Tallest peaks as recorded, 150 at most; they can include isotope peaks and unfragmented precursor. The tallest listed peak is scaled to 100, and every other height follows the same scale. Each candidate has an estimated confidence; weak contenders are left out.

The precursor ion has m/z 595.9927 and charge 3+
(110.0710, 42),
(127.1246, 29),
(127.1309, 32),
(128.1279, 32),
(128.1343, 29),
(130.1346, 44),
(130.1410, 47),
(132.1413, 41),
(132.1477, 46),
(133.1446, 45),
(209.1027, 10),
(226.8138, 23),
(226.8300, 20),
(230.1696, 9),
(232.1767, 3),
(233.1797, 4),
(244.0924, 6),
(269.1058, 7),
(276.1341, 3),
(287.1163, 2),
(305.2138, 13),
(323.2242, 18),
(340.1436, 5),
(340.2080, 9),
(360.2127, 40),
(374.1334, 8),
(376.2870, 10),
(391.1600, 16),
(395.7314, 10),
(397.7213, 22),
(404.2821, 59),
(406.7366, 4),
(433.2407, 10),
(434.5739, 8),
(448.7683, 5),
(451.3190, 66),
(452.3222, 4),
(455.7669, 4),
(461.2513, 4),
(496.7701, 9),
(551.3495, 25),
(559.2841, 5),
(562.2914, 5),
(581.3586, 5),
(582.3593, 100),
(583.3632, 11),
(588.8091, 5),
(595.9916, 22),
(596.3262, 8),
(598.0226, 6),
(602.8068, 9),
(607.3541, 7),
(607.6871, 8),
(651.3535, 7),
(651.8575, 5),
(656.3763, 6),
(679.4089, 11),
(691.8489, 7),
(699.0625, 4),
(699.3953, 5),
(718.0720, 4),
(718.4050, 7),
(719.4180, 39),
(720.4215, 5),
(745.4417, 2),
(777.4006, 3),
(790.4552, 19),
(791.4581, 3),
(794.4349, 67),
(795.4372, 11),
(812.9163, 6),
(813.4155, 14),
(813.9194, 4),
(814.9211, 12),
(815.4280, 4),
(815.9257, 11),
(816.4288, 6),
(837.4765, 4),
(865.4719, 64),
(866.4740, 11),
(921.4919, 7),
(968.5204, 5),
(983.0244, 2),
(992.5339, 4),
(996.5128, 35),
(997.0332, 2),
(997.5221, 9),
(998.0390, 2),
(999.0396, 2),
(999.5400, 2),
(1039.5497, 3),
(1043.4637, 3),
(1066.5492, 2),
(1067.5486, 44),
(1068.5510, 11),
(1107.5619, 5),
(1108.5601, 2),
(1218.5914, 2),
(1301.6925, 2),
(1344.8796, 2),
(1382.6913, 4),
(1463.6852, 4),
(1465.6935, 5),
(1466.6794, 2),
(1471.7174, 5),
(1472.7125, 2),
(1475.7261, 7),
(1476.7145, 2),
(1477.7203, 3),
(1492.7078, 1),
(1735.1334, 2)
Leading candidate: [TMTpro]-VFQDAMAHMK[TMTpro]
Conf.: 99%
Error: -0.0 ppm
Intensity explained: 78%
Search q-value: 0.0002
Residues the ladder does not order: none
Peak assignments: y1 +K[TMTpro] = 451.3190; y2 +M = 582.3593; y3 +H = 719.4180; y3++ = 360.2127; y4 +A = 790.4552; y4++ = 395.7314; y5 +M = 921.4919; y5++ = 461.2513; y6 +A = 992.5339; y6++ = 496.7701; y7 +D = 1107.5619; y9 +FQ = 1382.6913; y9++ = 691.8489; b1 +[TMTpro]-V = 404.2821; b2 +F = 551.3495; b3 +Q = 679.4089; b4 +D = 794.4349; b5 +A = 865.4719; b6 +M = 996.5128; b7 +A = 1067.5486; b8++ +H = 602.8068; y8-NH3 = 1218.5914; a1 = 376.2870; a5 = 837.4765; a6 = 968.5204; a7 = 1039.5497; prec+++ = 595.9916; int AH = 209.1027; int QD = 244.0924; int HM = 269.1058; int FQ = 276.1341; int MAH = 340.1436; int FQD = 391.1600; imm. H = 110.0710; intact tag = 305.2138; reporter = 127.1246; reporter = 127.1309; reporter = 128.1279; reporter = 128.1343; reporter = 130.1346; reporter = 130.1410; reporter = 132.1413; reporter = 132.1477; reporter = 133.1446; y1 isotope = 452.3222; y2 isotope = 583.3632; prec+++ isotope = 596.3262; y3 isotope = 720.4215; y4 isotope = 791.4581; b4 isotope = 795.4372; b5 isotope = 866.4740; b6 isotope = 997.5221; b7 isotope = 1068.5510; y7 isotope = 1108.5601

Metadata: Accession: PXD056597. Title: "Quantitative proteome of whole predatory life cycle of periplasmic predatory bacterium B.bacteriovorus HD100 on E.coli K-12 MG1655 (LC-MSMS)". Taxonomy: Bdellovibrio bacteriovorus HD100. Recorded for this sample: strain: HD100 and K-12 MG1655; material: cell pellet; genotype: wild type; medium: Ca/HEPES buffer. Protein cleavage by trypsin. Instrument | Orbitrap Fusion Lumos.